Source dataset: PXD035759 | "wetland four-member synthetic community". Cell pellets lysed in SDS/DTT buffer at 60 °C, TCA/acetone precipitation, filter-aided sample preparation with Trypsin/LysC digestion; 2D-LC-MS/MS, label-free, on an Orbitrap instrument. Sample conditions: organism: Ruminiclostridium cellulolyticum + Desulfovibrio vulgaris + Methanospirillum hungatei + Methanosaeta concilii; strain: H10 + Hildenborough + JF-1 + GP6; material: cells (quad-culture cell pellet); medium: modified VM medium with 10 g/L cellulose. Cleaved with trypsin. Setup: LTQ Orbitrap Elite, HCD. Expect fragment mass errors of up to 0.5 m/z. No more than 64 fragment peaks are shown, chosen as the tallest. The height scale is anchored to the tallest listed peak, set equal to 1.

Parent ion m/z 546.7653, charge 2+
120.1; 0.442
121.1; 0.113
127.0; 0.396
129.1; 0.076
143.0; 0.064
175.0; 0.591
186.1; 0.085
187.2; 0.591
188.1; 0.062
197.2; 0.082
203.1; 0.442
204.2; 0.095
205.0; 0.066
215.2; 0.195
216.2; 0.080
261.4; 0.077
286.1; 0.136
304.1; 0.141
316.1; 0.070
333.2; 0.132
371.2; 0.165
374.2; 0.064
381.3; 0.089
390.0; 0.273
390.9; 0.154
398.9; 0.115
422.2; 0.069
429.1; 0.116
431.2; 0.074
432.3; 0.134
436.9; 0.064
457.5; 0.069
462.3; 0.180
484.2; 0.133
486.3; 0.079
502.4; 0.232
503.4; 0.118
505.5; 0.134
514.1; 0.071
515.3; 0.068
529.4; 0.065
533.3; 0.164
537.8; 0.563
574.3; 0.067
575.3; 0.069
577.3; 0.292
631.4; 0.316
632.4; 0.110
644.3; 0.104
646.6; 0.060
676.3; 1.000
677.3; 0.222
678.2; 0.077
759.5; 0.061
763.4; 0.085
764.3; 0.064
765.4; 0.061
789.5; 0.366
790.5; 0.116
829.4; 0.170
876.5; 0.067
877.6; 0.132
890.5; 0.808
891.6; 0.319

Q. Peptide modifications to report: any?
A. Modifications to report: none.

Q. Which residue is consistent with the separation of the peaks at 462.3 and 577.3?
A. It works out to 115.0, which fits aspartate (D) (residue mass 115.0).

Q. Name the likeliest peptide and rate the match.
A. AMTIVDEEGK
Confidence in the match: 99%
Alternative assignments: nothing close

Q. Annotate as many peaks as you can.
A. 129.1 y1-H2O, 175.0 a2, 186.1 y2-H2O, 187.2 y2-NH3, 203.1 b2, 204.2 y2, 286.1 b3-H2O, 304.1 b3, 316.1 y3-NH3, 333.2 y3, 462.3 y4, 537.8 p-H2O++, 577.3 y5, 631.4 b6, 632.4 b6 13C, 676.3 y6, 677.3 y6 13C, 789.5 y7, 790.5 y7 13C, 890.5 y8, 891.6 y8 13C

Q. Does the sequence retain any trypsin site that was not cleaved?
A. It has none.

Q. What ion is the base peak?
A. m/z 676.3 corresponds to y6, i.e. the last 6 residues (VDEEGK), charge 1+.

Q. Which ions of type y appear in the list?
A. y2, y3, y4, y5, y6, y7 and y8.

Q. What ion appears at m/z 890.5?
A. What appears at m/z 890.5 is y8, namely the last 8 residues (TIVDEEGK), charge 1+.